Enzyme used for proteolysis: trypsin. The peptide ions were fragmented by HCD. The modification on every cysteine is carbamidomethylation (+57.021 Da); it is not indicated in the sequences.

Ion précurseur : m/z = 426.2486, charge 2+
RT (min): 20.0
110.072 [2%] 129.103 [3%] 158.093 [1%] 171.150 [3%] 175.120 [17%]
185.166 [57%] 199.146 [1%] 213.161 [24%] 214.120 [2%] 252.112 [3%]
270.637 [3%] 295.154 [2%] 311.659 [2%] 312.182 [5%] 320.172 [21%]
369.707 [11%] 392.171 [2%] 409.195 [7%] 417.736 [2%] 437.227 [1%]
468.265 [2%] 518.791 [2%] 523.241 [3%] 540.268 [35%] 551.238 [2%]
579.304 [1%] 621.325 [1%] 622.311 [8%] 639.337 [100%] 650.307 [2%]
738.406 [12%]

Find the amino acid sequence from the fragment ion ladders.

The precursor at m/z 426.2486, charge 2+, has a neutral mass of 850.483 Da.

We read the y series from the C-terminus, starting from water plus a proton (19.018):
y1 175.120: +156.102 = R
y2 312.182: +137.062 = H
y4 540.268: +228.086 = a mass that would fit M + P, or N + N
y5 639.337: +99.069 = V
y6 738.406: +99.069 = V
How far from the last y ion to MH+? 113.08 = L/I

What the steps support is LVV(228.086 Da)HR; they leave the rest open. Leu and Ile weigh the same, so both are written L.

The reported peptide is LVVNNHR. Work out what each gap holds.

NN accounts for the 228.086 gap (calc. 228.086).
The peptide's calculated mass is 850.477 Da.

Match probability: 99%
Fragment assignments: 110.072 [Imm-H], 158.093 [y1-NH3], 171.150 [int(VV-CO)], 175.120 [y1], 185.166 [a2], 199.146 [int(VV)], 213.161 [b2], 214.120 [int(VN)], 252.112 [int(NH)], 270.637 [y4++], 295.154 [y2-NH3], 311.659 [y5-NH3++], 312.182 [y2], 320.172 [y5++], 369.707 [y6++], 409.195 [y3-NH3], 417.736 [parent-NH3++], 523.241 [y4-NH3], 540.268 [y4], 622.311 [y5-NH3], 639.337 [y5], 738.406 [y6]